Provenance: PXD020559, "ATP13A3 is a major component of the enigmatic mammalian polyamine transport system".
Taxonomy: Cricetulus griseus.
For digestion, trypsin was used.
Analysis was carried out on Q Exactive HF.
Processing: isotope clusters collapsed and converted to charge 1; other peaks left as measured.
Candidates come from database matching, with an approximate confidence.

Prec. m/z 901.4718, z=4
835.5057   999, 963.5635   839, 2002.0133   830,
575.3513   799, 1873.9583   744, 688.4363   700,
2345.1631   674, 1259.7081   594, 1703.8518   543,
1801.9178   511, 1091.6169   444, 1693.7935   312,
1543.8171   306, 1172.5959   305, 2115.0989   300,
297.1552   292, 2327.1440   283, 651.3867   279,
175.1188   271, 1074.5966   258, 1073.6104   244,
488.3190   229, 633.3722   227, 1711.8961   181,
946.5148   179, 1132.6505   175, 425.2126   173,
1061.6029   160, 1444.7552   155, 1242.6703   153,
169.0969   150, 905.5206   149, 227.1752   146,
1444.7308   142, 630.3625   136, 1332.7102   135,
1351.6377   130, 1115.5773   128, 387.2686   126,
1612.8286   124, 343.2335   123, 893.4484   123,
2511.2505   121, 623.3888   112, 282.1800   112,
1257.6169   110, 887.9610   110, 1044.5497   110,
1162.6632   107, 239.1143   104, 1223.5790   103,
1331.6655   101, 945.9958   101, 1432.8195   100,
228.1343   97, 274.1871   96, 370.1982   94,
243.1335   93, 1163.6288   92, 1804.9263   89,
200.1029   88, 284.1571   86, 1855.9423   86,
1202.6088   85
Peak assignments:
| m/z | ion |
|---|---|
| 169.0969 | b2-H2O |
| 175.1188 | y1 |
| 200.1029 | internal AQ |
| 227.1752 | internal LL |
| 228.1343 | internal LN |
| 239.1143 | internal TH |
| 274.1871 | y2 |
| 282.1800 | b3-H2O |
| 297.1552 | internal PAQ |
| 387.2686 | y3 |
| 425.2126 | internal SISH |
| 488.3190 | y4 |
| 575.3513 | y5 |
| 623.3888 | a6 |
| 630.3625 | y11^2 |
| 633.3722 | b6-H2O |
| 651.3867 | b6 |
| 688.4363 | y6 |
| 835.5057 | y7 |
| 963.5635 | y8 |
| 1073.6104 | y9-H2O |
| 1074.5966 | y9-NH3 |
| 1091.6169 | y9 |
| 1162.6632 | y10 |
| 1172.5959 | b23^2 |
| 1242.6703 | y11-NH3 |
| 1259.7081 | y11 |
| 1444.7552 | b15 |
| 1543.8171 | b16 |
| 1703.8518 | b17 |
| 1711.8961 | y15-H2O |
| 1855.9423 | b19-H2O |
| 1873.9583 | b19 |
| 2002.0133 | b20 |
| 2115.0989 | b21 |
| 2327.1440 | b23-NH3 |
Possible identities:
1. VSLLTHPGASGSISHVC[Carbamidomethyl]VAQLNDPAQQFISTLVR | very strong
Modified residues: carbamidomethylation on C17; Formula: C157H256N46O49S; Monoisotopic mass: 3601.8675 Da; Error: -2.6 ppm; Matched intensity: 72%; Order not fixed by the main ion series: V1-H6, P7-H15, V18-A19, N22-D23